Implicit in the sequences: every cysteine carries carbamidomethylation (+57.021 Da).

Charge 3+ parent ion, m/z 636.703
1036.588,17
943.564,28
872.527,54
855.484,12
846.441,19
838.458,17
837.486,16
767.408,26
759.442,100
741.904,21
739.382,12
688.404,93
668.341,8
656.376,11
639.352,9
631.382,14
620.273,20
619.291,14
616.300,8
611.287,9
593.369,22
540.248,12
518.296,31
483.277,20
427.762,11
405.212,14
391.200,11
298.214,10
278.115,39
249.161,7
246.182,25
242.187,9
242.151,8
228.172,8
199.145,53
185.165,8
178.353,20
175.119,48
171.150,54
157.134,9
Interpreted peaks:
* 175.119 = y(1) +R
* 405.212 = y(3) +TE
* 518.296 = y(4) +I
* 631.382 = y(5) +I
* 688.404 = y(6) +G
* 759.442 = y(7) +A
* 872.527 = y(8) +L
* 943.564 = y(9) +A
* 741.904 = y(14)^2+
* 855.484 = y(16)^2+ +VK
* 199.145 = b(2) +VV
* 298.214 = b(3) +V
* 837.486 = b(8)
* 483.277 = b(9)^2+ +Q
* 1036.588 = b(10) +A
* 427.762 = y(8)-18^2+
* 171.150 = a(2)
* 228.172 = int. VK
* 242.151 = int. LAG
* 540.248 = int. PGEQQ
Leading candidate: VVVKPGEQQALAGIITER
Estimated probability: 0.99
Elemental formula: C84H146N24O26
Monoisotopic mass: 1907.0840 Da
Bond coverage: 12 of 17

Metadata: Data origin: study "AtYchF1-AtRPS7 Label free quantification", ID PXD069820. The sample was sourced from Arabidopsis thaliana. The sample: material: whole seedlings; time: 11 days old. Digestion: trypsin. Instrument used: Orbitrap Fusion Lumos. Fragmentation used: HCD.